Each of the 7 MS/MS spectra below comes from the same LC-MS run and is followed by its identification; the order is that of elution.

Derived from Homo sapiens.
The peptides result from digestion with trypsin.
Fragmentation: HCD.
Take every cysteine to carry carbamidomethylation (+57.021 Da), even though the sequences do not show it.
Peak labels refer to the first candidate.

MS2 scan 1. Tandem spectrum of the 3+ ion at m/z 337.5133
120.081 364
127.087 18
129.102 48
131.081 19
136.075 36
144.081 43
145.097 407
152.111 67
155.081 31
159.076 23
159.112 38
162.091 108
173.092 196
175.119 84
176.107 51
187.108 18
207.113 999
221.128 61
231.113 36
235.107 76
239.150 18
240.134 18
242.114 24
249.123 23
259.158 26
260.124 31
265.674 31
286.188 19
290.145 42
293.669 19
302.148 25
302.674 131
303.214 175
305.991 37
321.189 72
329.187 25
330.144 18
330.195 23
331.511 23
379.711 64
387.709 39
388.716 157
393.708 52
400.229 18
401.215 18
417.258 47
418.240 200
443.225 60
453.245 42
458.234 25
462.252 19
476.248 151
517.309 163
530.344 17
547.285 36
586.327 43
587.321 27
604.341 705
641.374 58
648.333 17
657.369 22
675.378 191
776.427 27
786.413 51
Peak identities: 303.214 [y(2)]; 152.111 [y(2)^2+]; 418.240 [y(3)]; 517.309 [y(4)]; 259.158 [y(4)^2+]; 604.341 [y(5)]; 302.674 [y(5)^2+]; 675.378 [y(6)]; 776.427 [y(7)]; 388.716 [y(7)^2+]; 462.252 [y(8)^2+]; 235.107 [b(2)]; 129.102 [y(1)-H2O]; 286.188 [y(2)-NH3]; 400.229 [y(3)-H2O]; 401.215 [y(3)-NH3]; 586.327 [y(5)-H2O]; 293.669 [y(5)-H2O^2+]; 657.369 [y(6)-H2O]; 329.187 [y(6)-H2O^2+]; 379.711 [y(7)-H2O^2+]; 453.245 [y(8)-H2O^2+]; 207.113 [a(2)]; 331.511 [parent-H2O^3+]; 131.081 [int. AS-CO]; 145.097 [int. TA-CO]; 155.081 [int. TA-H2O]; 159.076 [int. AS]; 159.112 [int. SV-CO]; 173.092 [int. TA]; 187.108 [int. SV]; 221.128 [int. FT-CO]; 231.113 [int. FT-H2O]; 242.114 [int. TAS-H2O]; 249.123 [int. FT]; 260.124 [int. TAS]; 458.234 [int. SVDR]; 120.081 [immonium F]
Putative peptide: SFTASVDRK
Probability: 99%
Taxon: Homo sapiens | Order taken from the database: R8-K9

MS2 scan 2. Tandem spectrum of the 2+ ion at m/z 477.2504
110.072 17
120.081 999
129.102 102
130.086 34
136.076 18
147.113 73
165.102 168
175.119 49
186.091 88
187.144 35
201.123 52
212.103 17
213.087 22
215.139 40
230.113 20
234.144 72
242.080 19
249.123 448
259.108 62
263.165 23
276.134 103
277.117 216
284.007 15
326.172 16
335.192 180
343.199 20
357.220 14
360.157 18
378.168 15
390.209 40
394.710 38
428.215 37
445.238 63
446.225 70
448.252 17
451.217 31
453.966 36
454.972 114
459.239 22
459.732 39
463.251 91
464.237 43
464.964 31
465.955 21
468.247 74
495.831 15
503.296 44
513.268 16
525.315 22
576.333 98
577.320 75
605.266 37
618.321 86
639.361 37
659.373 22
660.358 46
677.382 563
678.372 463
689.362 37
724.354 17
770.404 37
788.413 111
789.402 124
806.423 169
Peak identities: 147.113 [y(1)]; 234.144 [y(2)]; 335.192 [y(3)]; 463.251 [y(4)]; 576.333 [y(5)]; 677.382 [y(6)]; 806.423 [y(7)]; 277.117 [b(2)]; 378.168 [b(3)]; 129.102 [y(1)-H2O]; 130.086 [y(1)-NH3]; 445.238 [y(4)-H2O]; 446.225 [y(4)-NH3]; 659.373 [y(6)-H2O]; 660.358 [y(6)-NH3]; 788.413 [y(7)-H2O]; 789.402 [y(7)-NH3]; 394.710 [y(7)-H2O^2+]; 259.108 [b(2)-H2O]; 360.157 [b(3)-H2O]; 249.123 [a(2)]; 468.247 [parent-H2O^2+]; 187.144 [int. TL-CO]; 212.103 [int. QT-H2O]; 215.139 [int. TL]; 230.113 [int. QT]; 343.199 [int. TLQ]; 120.081 [immonium F]
Putative peptide: FQ(+0.98)TLQTSK
Probability: 99%
Taxon: Homo sapiens | Order taken from the database: none

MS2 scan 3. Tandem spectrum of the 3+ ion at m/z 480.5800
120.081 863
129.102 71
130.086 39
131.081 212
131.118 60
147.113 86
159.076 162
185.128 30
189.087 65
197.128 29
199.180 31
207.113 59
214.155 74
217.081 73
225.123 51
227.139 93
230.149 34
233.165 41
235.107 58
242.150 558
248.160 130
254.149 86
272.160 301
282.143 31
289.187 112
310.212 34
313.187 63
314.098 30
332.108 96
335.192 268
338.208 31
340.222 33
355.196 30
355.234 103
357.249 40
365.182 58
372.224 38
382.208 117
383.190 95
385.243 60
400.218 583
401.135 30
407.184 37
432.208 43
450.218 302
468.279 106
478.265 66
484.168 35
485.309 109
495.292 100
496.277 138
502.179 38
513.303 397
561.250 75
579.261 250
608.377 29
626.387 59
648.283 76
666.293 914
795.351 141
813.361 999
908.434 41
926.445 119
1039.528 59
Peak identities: 147.113 [y(1)]; 248.160 [y(2)]; 335.192 [y(3)]; 450.218 [y(4)]; 579.261 [y(5)]; 666.293 [y(6)]; 813.361 [y(7)]; 407.184 [y(7)^2+]; 926.445 [y(8)]; 1039.528 [y(9)]; 159.076 [b(2)]; 272.160 [b(3)]; 400.218 [b(4)]; 513.303 [b(5)]; 626.387 [b(6)]; 129.102 [y(1)-H2O]; 130.086 [y(1)-NH3]; 230.149 [y(2)-H2O]; 432.208 [y(4)-H2O]; 561.250 [y(5)-H2O]; 648.283 [y(6)-H2O]; 795.351 [y(7)-H2O]; 908.434 [y(8)-H2O]; 254.149 [b(3)-H2O]; 382.208 [b(4)-H2O]; 383.190 [b(4)-NH3]; 495.292 [b(5)-H2O]; 496.277 [b(5)-NH3]; 608.377 [b(6)-H2O]; 131.081 [a(2)]; 372.224 [a(4)]; 485.309 [a(5)]; 185.128 [int. AL]; 189.087 [int. ST]; 207.113 [int. FS-CO]; 214.155 [int. LQ-CO]; 217.081 [int. SE]; 235.107 [int. FS]; 242.150 [int. LQ]; 313.187 [int. ALQ]; 314.098 [int. SED-H2O]; 332.108 [int. SED]; 355.234 [int. LQI]; 120.081 [immonium F]
Putative peptide: SALQILFSEDSTK isolated at M+1
Probability: 90%
Taxon: Homo sapiens | Order taken from the database: S1-A2

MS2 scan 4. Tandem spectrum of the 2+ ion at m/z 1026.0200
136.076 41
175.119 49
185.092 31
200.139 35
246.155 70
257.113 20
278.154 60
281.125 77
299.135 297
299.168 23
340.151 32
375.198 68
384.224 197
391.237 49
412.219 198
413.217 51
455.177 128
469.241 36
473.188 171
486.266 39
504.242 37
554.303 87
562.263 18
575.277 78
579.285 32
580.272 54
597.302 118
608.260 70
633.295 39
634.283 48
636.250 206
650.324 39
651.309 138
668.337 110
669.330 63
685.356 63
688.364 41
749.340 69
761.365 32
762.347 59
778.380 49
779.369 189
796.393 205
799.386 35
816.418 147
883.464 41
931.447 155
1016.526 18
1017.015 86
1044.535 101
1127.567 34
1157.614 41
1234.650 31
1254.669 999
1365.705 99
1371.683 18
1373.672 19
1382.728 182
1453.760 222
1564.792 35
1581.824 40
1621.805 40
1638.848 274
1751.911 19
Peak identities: 175.119 [y(1)]; 246.155 [y(2)]; 375.198 [y(3)]; 504.242 [y(4)]; 575.277 [y(5)]; 688.364 [y(6)]; 816.418 [y(7)]; 931.447 [y(8)]; 1044.535 [y(9)]; 1157.614 [y(10)]; 1254.669 [y(11)]; 1382.728 [y(12)]; 1453.760 [y(13)]; 1581.824 [y(14)]; 1638.848 [y(15)]; 1751.911 [y(16)]; 185.092 [b(2)]; 299.135 [b(3)]; 412.219 [b(4)]; 469.241 [b(5)]; 597.302 [b(6)]; 668.337 [b(7)]; 796.393 [b(8)]; 1234.650 [b(12)]; 799.386 [y(7)-NH3]; 1365.705 [y(12)-NH3]; 1564.792 [y(14)-NH3]; 1621.805 [y(15)-NH3]; 281.125 [b(3)-H2O]; 579.285 [b(6)-H2O]; 580.272 [b(6)-NH3]; 650.324 [b(7)-H2O]; 651.309 [b(7)-NH3]; 778.380 [b(8)-H2O]; 779.369 [b(8)-NH3]; 384.224 [a(4)]; 1016.526 [parent-H2O^2+]; 1017.015 [parent-NH3^2+]; 413.217 [int. NIGQ]
Putative peptide: PSNIGQAQPIIDQLAEEAR isolated at M+1
Probability: 90%
Taxon: Homo sapiens | Order taken from the database: P1-S2

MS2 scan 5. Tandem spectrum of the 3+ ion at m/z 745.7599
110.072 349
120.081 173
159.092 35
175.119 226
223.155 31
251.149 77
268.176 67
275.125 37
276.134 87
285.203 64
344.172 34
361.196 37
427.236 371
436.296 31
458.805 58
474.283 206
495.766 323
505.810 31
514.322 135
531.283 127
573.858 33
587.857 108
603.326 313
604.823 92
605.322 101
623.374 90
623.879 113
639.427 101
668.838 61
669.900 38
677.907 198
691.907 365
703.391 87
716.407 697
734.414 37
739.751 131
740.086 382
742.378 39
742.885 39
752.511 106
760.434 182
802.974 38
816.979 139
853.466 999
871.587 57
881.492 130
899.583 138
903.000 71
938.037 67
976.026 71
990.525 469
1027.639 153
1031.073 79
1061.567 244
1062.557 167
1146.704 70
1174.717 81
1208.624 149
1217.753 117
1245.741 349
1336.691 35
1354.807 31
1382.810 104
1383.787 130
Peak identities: 175.119 [y(1)]; 361.196 [y(2)]; 474.283 [y(3)]; 603.326 [y(4)]; 716.407 [y(5)]; 853.466 [y(6)]; 427.236 [y(6)^2+]; 990.525 [y(7)]; 495.766 [y(7)^2+]; 1061.567 [y(8)]; 531.283 [y(8)^2+]; 1208.624 [y(9)]; 604.823 [y(9)^2+]; 1336.691 [y(10)]; 668.838 [y(10)^2+]; 742.378 [y(11)^2+]; 976.026 [y(15)^2+]; 285.203 [b(2)]; 639.427 [b(5)]; 752.511 [b(6)]; 899.583 [b(7)]; 1027.639 [b(8)]; 514.322 [b(8)^2+]; 1174.717 [b(9)]; 587.857 [b(9)^2+]; 1245.741 [b(10)]; 623.374 [b(10)^2+]; 1382.810 [b(11)]; 691.907 [b(11)^2+]; 760.434 [b(12)^2+]; 816.979 [b(13)^2+]; 881.492 [b(14)^2+]; 938.037 [b(15)^2+]; 1031.073 [b(16)^2+]; 344.172 [y(2)-NH3]; 903.000 [y(14)-H2O^2+]; 268.176 [b(2)-NH3]; 505.810 [b(8)-NH3^2+]; 871.587 [a(7)]; 1217.753 [a(10)]; 1354.807 [a(11)]; 739.751 [parent-H2O^3+]; 740.086 [parent-NH3^3+]; 223.155 [int. HL-CO]; 251.149 [int. HL]; 275.125 [int. HH]; 276.134 [int. FQ]; 110.072 [immonium H]; 120.081 [immonium F]; 159.092 [immonium W]; 605.322 [y(9)^2+ 13C]; 623.879 [b(10)^2+ 13C]; 742.885 [y(11)^2+ 13C]
Putative peptide: KRQLLLFQFAHHLELWR
Probability: 99%
Taxon: Homo sapiens | Order taken from the database: K1-R2, Q3-L5

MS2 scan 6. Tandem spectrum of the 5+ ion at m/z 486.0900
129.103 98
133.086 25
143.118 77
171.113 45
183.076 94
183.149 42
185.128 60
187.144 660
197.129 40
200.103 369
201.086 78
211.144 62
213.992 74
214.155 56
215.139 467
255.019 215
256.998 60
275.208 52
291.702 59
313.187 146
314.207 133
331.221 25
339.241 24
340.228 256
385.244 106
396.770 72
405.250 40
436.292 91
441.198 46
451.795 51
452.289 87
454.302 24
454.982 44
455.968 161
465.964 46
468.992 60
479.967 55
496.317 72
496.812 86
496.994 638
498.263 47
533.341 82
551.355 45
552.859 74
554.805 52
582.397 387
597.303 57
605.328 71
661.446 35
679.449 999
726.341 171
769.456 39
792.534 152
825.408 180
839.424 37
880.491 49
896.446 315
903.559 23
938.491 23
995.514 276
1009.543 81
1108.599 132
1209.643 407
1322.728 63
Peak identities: 275.208 [y(2)]; 582.397 [y(5)]; 291.702 [y(5)^2+]; 679.449 [y(6)]; 340.228 [y(6)^2+]; 792.534 [y(7)]; 396.770 [y(7)^2+]; 496.317 [y(9)^2+]; 552.859 [y(10)^2+]; 215.139 [b(2)]; 314.207 [b(3)]; 385.244 [b(4)]; 769.456 [b(7)]; 1209.643 [b(11)]; 605.328 [b(11)^2+]; 1322.728 [b(12)]; 129.103 [y(1)-H2O]; 903.559 [y(8)-NH3]; 452.289 [y(8)-NH3^2+]; 197.129 [b(2)-H2O]; 187.144 [a(2)]; 143.118 [int. VA-CO]; 171.113 [int. VA]; 183.149 [int. PL-CO]; 185.128 [int. IA]; 200.103 [int. AQ]; 211.144 [int. PL]; 313.187 [int. IAQ]; 339.241 [int. PIK]; 405.250 [int. LPPP]; 436.292 [int. PPIK]; 441.198 [int. PLDD]; 533.341 [int. PPPIK]
Putative peptide: TLVAVERPLDDIIAQLPPPIKK
Probability: 90%
Taxon: Homo sapiens | Order taken from the database: T1-L2, V5-R7, P8-D11, A14-Q15, P18-I20

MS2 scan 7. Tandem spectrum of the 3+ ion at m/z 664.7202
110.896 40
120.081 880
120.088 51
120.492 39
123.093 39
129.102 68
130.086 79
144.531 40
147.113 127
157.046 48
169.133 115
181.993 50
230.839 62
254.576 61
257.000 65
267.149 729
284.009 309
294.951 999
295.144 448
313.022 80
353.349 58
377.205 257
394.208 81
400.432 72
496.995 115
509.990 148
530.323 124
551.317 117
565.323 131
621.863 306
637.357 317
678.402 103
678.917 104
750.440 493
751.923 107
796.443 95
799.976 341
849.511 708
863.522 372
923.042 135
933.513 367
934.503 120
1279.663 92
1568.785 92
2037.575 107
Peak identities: 147.113 [y(1)]; 377.205 [y(3)]; 637.357 [y(5)]; 750.440 [y(6)]; 863.522 [y(7)]; 530.323 [y(9)^2+]; 799.976 [y(13)^2+]; 849.511 [y(14)^2+]; 923.042 [y(15)^2+]; 295.144 [b(2)]; 394.208 [b(3)]; 796.443 [b(6)]; 933.513 [b(7)]; 565.323 [b(9)^2+]; 621.863 [b(10)^2+]; 678.402 [b(11)^2+]; 129.102 [y(1)-H2O]; 130.086 [y(1)-NH3]; 267.149 [a(2)]; 120.081 [immonium F]
Putative peptide: FFVVFRHPVLIFITEK
Probability: 99%
Taxon: Homo sapiens | Order taken from the database: V4-R6, P8-V9, F12-I13, T14-E15